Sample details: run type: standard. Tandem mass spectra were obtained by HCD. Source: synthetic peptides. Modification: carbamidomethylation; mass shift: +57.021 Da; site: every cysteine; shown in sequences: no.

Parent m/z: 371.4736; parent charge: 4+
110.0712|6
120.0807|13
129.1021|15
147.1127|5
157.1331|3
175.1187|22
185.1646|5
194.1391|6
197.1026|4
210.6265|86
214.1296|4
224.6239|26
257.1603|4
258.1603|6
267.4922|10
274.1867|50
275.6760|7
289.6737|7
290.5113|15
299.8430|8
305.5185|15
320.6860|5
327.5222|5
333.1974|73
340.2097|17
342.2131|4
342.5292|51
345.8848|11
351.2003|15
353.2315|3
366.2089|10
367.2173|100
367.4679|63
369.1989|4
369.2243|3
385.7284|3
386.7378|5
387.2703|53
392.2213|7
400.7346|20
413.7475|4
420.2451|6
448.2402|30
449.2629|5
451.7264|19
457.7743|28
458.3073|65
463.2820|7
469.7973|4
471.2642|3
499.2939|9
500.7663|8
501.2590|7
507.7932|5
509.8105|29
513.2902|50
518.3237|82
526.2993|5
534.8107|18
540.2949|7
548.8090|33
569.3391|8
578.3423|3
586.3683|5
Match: GRPHPRVPQALVR
Reliability: near certain
Calculated monoisotopic mass: 1481.8691 Da; Precursor mass error: -2.6 ppm; Measured neutral mass: 1481.865 Da; Order taken from the database: G1-R2, P3-H4
What each peak is: H immonium 110.0712; y1 175.1187; y3^2+ 194.1391; b2-17 197.1026; b2 214.1296; b4^2+ 224.6239; y2-17 257.1603; b7^3+ 267.4922; y2 274.1867; b8^3+ 299.8430; y6^2+ 342.2131; b9^3+ 342.5292; y9^3+ 345.8848; b6^2+ 351.2003; PRV internal 353.2315; b10^3+ 366.2089; parent-17^4+ 367.2173; parent-17^4+ 13C 367.4679; y3 387.2703; b7-17^2+ 392.2213; b7^2+ 400.7346; a4 420.2451; b4 448.2402; b8^2+ 449.2629; y4 458.3073; y8^2+ 469.7973; y9-17^2+ 509.8105; b9^2+ 513.2902; y9^2+ 518.3237; b10-17^2+ 540.2949; b10^2+ 548.8090; y5-17 569.3391; y10-17^2+ 578.3423; y5 586.3683